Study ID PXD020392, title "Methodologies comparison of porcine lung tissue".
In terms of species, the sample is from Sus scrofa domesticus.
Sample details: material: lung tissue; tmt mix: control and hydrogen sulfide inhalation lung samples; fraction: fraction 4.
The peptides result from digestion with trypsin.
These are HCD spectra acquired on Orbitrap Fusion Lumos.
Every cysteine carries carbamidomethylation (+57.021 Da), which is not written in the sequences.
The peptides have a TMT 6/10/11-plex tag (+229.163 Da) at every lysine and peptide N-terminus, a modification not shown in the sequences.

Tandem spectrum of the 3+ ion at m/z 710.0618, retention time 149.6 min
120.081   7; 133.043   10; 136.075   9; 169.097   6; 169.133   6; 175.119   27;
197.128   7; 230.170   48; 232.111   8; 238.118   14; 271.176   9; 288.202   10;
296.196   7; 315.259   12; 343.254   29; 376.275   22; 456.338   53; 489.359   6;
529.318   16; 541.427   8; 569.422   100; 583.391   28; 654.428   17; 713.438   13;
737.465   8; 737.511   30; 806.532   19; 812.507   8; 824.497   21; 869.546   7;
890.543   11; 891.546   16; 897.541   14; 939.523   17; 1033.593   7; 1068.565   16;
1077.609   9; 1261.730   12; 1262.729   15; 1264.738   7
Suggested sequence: LLLPACVEDSM(+15.99)APVVLR (99%)
PTMs: oxidation on M11
Theoretical neutral mass: 2127.1635 Da
Mass error: +0.0 ppm
Explained intensity: 71%
Measured neutral mass: 2127.164 Da
Residues whose order the peaks leave open: P4-A5, V7-M11, P13-V15
Peaks accounted for: 133.043 is imm. C(cam) | 169.097 is internal-PA | 169.133 is internal-PV-28 | 175.119 is y_1 | 197.128 is internal-PV | 230.170 is cleaved tag | 271.176 is y_2-17 | 288.202 is y_2 | 296.196 is internal-PVV | 315.259 is a_1 | 343.254 is b_1 | 456.338 is b_2 | 541.427 is a_3 | 569.422 is b_3 | 583.391 is y_5 | 654.428 is y_6 | 737.465 is y_7-64 | 737.511 is b_5 | 824.497 is y_8-64 | 869.546 is a_6 | 897.541 is b_6 | 939.523 is y_9-64 | 1068.565 is y_10-64